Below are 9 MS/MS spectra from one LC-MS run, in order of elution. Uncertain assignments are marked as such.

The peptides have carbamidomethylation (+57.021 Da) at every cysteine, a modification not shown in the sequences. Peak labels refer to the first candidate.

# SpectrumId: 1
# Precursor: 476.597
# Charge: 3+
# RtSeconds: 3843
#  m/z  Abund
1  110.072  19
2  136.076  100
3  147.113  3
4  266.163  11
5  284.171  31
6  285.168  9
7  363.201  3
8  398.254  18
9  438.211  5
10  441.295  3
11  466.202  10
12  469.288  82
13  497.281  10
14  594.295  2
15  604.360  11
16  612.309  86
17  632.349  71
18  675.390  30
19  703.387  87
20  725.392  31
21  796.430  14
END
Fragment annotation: immonium H at 110.072 | immonium Y at 136.076 | y1 at 147.113 | y2-H2O at 266.163 | y2 at 284.171 | b2 at 285.168 | y6²⁺ at 363.201 | b3 at 398.254 | a4 at 441.295 | int N(+0.98)NVH at 466.202 | b4 at 469.288 | y4 at 497.281 | y5 at 612.309 | b5 at 632.349 | a6 at 675.390 | b6 at 703.387 | y6 at 725.392 | y7 at 796.430
ID: RQLAYAIN(+0.98)NVHK
Conf.: fairly high
Not ruled out: RQLAYAINN(+0.98)VHK, very low
The doubt is over which residue is modified.
Elemental formula: C63H102N20O18

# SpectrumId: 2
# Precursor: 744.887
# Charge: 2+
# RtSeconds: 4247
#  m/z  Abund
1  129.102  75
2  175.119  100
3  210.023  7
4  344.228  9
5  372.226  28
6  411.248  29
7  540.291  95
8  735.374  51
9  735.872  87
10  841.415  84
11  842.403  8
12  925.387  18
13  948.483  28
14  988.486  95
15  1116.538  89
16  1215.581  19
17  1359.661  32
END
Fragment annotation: y1 at 175.119 | a4 at 344.228 | b4 at 372.226 | y3 at 411.248 | y4 at 540.291 | precursor-H2O²⁺ at 735.374 | precursor-NH3²⁺ at 735.872 | y7 at 841.415 | b9 at 948.483 | y8 at 988.486 | y9 at 1116.538 | y12 at 1359.661
ID: KGSVQFSVDEHVR selected as M+1
Conf.: high
Elemental formula: C64H102N20O21

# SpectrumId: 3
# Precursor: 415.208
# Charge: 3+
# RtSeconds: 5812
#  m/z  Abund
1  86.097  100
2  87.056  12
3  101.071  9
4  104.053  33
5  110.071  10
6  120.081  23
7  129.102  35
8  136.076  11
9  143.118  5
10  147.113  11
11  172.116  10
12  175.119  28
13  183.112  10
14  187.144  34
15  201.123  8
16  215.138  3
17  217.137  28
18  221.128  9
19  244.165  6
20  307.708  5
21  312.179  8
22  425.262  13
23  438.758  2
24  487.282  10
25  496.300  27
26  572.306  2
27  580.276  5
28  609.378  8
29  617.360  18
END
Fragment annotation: immonium L/I at 86.097 | immonium N at 87.056 | immonium M at 104.053 | immonium H at 110.071 | y1 at 175.119 | a2 at 217.137 | y2 at 312.179 | y3 at 425.262 | y4 at 496.300 | y5 at 609.378
ID: MLDNCLALHR selected as M+1
Conf.: high
Elemental formula: C51H87N17O15S2

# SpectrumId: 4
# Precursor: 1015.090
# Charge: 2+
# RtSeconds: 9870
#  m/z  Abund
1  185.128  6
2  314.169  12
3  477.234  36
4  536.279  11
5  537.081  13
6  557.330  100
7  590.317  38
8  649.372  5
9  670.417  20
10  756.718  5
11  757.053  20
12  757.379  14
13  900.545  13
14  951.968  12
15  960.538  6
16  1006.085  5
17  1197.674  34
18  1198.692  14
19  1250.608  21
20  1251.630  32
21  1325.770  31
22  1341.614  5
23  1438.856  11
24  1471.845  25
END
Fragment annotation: b2 at 185.128 | b3 at 314.169 | b4 at 477.234 | y5 at 557.330 | b5 at 590.317 | y6 at 670.417 | b8 at 960.538 | precursor-NH3²⁺ at 1006.085 | y11 at 1197.674 | y12 at 1325.770 | y13 at 1438.856 | b13 at 1471.845
ID: AIEYLLKEQAAKLPELAK selected as M+1
Conf.: high
Elemental formula: C94H158N22O27

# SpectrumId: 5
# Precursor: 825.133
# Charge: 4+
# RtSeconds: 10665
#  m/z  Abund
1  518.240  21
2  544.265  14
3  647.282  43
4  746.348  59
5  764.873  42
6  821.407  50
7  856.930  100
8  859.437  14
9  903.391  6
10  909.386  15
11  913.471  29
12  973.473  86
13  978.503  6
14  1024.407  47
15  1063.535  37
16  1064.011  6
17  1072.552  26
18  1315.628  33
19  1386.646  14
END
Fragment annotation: b13²⁺ at 764.873 | b14²⁺ at 821.407 | b15²⁺ at 856.930 | y7 at 909.386 | b16²⁺ at 913.471 | y8 at 1024.407 | b19²⁺ at 1063.535
ID: RQMTTIFGDNIHNIAIEGNFDDCQEMVK selected as M+1
Conf.: low
Not ruled out: RQMTTLFGDNIHNIAIEGNFDDCQEMVK selected as M+1, low
Mass alone cannot separate the I and L versions.

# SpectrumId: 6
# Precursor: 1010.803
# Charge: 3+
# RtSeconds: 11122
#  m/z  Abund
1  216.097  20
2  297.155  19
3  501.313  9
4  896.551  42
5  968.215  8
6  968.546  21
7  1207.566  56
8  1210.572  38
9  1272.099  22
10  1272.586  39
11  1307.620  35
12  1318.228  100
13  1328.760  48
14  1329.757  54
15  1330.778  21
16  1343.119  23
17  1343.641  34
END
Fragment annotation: b2 at 216.097 | y5 at 501.313 | y21²⁺ at 1207.566 | y22²⁺ at 1272.099 | y23²⁺ at 1307.620 | y24²⁺ at 1343.119
ID: SQQAAEGFYVLDECELRDTAEDGGIVR selected as M+2
Conf.: low
Not ruled out: SQEAAEGFYVLDECELRDTAEDGGIVR selected as M+1, very low
The fragments do not clearly separate these candidates.

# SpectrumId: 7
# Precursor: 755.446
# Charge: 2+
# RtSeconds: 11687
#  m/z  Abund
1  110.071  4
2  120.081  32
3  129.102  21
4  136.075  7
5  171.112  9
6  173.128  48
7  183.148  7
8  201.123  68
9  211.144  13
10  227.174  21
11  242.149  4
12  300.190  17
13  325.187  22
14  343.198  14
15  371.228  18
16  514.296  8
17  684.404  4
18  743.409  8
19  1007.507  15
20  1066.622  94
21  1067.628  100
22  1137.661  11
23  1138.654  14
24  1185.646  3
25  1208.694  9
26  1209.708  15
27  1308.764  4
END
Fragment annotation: int VA at 171.112 | a2 at 173.128 | int PL-CO at 183.148 | b2 at 201.123 | int PL at 211.144 | int LI at 227.174 | int VAA at 242.149 | b3 at 300.190 | b4 at 371.228 | y7 at 743.409 | y10 at 1066.622 | y10 M+1 at 1067.628 | y11 at 1137.661 | y12 at 1208.694
ID: TVVAAPLIAELSAPR selected as M+2
Conf.: fairly high
Elemental formula: C68H118N18O20

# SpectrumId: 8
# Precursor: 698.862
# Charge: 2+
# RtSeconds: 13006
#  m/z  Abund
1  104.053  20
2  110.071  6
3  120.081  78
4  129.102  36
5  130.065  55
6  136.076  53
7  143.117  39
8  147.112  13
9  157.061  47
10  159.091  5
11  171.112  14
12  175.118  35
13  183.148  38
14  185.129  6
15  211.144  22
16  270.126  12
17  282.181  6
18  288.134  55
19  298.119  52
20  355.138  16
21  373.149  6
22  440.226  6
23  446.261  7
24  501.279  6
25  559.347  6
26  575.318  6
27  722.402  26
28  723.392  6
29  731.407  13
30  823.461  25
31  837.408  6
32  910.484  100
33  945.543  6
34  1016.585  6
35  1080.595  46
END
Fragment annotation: y1-H2O at 129.102 | immonium Y at 136.076 | int GL-CO at 143.117 | y1 at 147.112 | immonium W at 159.091 | int GL at 171.112 | int AL at 185.129 | a2 at 288.134 | b2-H2O at 298.119 | b3-H2O at 355.138 | b3 at 373.149 | y4 at 446.261 | y5 at 559.347 | y6 at 722.402 | y7 at 823.461 | y8 at 910.484 | y10 at 1080.595
ID: EWGLSTYIDALK selected as M+1
Conf.: high
Elemental formula: C65H98N14O20

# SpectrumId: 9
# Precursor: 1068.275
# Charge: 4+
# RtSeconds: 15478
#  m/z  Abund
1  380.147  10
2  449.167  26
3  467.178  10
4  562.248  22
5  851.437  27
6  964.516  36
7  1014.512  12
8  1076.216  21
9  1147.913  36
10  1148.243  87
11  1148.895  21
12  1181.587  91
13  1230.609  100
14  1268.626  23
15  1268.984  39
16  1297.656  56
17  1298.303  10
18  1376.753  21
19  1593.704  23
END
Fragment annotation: b3 at 380.147 | b4-H2O at 449.167 | b4 at 467.178 | b5-H2O at 562.248 | y7 at 851.437 | y8 at 964.516 | y32³⁺ at 1147.913 | y32³⁺ M+1 at 1148.243 | y33³⁺ at 1181.587 | y34³⁺ at 1230.609 | y12 at 1376.753
ID: SEYSLFTSESVSEGHPDKIADQISDAVLDAIIAQDKYAR selected as M+1
Conf.: low

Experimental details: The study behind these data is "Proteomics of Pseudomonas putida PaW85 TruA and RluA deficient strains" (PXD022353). Material from Pseudomonas putida KT2440 was analysed. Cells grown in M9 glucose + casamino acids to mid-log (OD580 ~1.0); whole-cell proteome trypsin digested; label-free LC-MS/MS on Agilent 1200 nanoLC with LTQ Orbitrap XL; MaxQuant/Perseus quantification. Recorded for this sample: strain: PaW85 (KT2440 isogenic); material: whole cells; genotype: wild type; medium: M9 glucose + casamino acids; time: mid-log phase. enzyme=trypsin. Acquisition was done on LTQ Orbitrap XL.